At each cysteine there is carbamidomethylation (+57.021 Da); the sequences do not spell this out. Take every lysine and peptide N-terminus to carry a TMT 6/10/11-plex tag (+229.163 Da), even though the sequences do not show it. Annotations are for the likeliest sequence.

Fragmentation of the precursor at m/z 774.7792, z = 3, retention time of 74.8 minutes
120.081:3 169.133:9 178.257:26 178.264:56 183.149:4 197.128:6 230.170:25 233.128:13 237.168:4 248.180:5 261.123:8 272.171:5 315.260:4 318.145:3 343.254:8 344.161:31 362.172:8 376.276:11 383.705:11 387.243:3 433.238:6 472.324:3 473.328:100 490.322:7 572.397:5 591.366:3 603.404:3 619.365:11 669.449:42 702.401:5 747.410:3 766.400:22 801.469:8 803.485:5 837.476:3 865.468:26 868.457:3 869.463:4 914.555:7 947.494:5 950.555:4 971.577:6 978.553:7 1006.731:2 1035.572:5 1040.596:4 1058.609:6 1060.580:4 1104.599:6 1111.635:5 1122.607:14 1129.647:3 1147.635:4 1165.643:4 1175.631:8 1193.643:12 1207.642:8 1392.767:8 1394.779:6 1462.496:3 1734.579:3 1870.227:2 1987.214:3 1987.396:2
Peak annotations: 120.081 imm(F), 169.133 int VP-CO, 197.128 int VP, 230.170 whole tag, 233.128 int PY-CO, 237.168 y2++, 261.123 int PY, 315.260 a1, 343.254 b1, 344.161 int PYT-H2O, 362.172 int PYT, 376.276 y1, 473.328 y2, 490.322 b2, 572.397 y3, 591.366 a3, 619.365 b3, 669.449 y4, 702.401 b4-CH4SO, 766.400 b4, 801.469 b5-CH4SO, 837.476 a5, 865.468 b5, 914.555 b6-CH4SO, 950.555 a6, 971.577 b7-CH4SO, 978.553 b6, 1035.572 b7, 1058.609 b8-CH4SO, 1104.599 b8-H2O, 1122.607 b8, 1129.647 b9-CH4SO, 1165.643 a9, 1175.631 b9-H2O, 1193.643 b9
Peptide: LFEM[+15.9949]VLGSAPYTVPVPK
Match confidence: very high, 99%
Molecular formula: C104[13C]8H178N20[15N]2O28S
Calculated mass: 2321.3111 Da
Mass error: +2.0 ppm
Bond coverage: 13 of 16
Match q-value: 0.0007
Order not shown by the fragments: P10-V13

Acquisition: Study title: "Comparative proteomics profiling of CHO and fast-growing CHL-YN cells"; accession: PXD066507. The specimen is from Cricetulus griseus. Sample details: tmt channels: CHO-K1-IgG cells, CHL-YN-IgG cells, lung tissue (triplicates); fraction: 23. The peptides come from proteins digested with trypsin. Mass spectrometer Orbitrap Fusion Lumos, fragmentation HCD.